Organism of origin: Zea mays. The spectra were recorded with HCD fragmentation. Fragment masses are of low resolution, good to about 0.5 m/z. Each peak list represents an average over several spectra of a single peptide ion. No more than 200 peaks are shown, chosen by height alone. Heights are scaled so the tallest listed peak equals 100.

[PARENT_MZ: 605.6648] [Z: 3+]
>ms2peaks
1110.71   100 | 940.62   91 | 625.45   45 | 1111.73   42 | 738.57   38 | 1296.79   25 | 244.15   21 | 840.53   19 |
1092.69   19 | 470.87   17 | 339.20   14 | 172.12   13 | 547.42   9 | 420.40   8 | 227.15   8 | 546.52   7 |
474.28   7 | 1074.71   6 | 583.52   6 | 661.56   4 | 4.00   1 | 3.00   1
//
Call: LNGAYWGLTTLDLLHK [very likely]
Elemental formula: C85H131N21O23
Peak identities: b4-NH3 = 339.20, y7++ = 420.40, y8++ = 470.87, y5 = 625.45, y6 = 738.57, y8 = 940.62, y10-H2O = 1092.69, y10 = 1110.71, y10 13C = 1111.73, y11 = 1296.79